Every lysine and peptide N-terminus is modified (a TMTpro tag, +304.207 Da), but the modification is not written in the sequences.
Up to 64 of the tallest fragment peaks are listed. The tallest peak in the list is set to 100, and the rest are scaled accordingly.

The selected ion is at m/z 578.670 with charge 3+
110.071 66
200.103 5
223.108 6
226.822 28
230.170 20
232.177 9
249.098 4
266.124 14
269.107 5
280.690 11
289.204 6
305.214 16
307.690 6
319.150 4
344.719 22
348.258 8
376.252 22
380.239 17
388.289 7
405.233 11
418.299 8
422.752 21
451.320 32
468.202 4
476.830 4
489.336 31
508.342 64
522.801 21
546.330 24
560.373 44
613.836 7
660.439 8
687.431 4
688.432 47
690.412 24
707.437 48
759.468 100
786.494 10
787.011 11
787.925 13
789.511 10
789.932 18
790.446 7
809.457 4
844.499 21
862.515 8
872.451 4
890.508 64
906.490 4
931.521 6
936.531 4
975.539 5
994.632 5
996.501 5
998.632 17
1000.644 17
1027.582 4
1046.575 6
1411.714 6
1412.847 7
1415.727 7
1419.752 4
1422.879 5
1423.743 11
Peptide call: ALAQAMHQAGK
Chance of being right: 0.99
Mods: only the fixed ones
Backbone bonds with an ion: 9 of 10
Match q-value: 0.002
Order taken from the database: Q8-A9
Peak identities: [(110.07, "H immonium"), (200.10, "internal-AQ"), (266.12, "internal-HQ"), (269.11, "internal-MH"), (305.21, "intact tag"), (348.26, "a1"), (376.25, "b1"), (422.75, "y5++"), (451.32, "y1"), (468.20, "internal-QAMH"), (489.34, "b2"), (508.34, "y2"), (560.37, "b3"), (613.84, "b9++"), (660.44, "a4"), (688.43, "b4"), (690.41, "y4-NH3"), (707.44, "y4"), (759.47, "b5"), (844.50, "y5"), (862.52, "a6"), (890.51, "b6"), (975.54, "y6"), (1046.58, "y7")]

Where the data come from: Proteins were proteolysed with trypsin. Recorded on Orbitrap Fusion Lumos.